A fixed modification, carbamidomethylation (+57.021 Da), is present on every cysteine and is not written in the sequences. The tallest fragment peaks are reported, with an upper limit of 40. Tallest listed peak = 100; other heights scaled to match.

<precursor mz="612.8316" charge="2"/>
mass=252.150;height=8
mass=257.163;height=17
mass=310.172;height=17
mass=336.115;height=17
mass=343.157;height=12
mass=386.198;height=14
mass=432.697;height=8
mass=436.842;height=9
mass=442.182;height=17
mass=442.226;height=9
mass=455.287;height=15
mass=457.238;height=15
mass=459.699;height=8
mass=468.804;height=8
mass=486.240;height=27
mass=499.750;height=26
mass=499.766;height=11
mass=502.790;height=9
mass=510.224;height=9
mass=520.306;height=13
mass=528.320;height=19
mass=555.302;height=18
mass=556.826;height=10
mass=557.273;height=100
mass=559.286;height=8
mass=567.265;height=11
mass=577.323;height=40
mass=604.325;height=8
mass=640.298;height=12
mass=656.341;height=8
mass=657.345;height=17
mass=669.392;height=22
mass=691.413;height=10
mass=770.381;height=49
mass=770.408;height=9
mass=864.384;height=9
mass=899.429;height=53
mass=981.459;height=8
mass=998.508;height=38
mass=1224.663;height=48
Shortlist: {"LIVENVASSHR": "99%"}
Elemental formula: C52H89N17O17; Theoretical neutral mass: 1223.6622 Da; Intensity explained: 52%; Bond coverage: 6 of 10; Neutral mass: 1223.649 Da; Stretches of unproven order: S8-R11
Fragment assignments: 343.157 (int VEN), 442.226 (int VENV), 455.287 (b4), 486.240 (y4), 499.750 (y9(2+)), 557.273 (y5), 604.325 (prec-17(2+)), 656.341 (y6), 770.381 (y7), 899.429 (y8), 981.459 (y9-17), 998.508 (y9), 1224.663 (prec)

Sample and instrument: The digest was prepared with trypsin.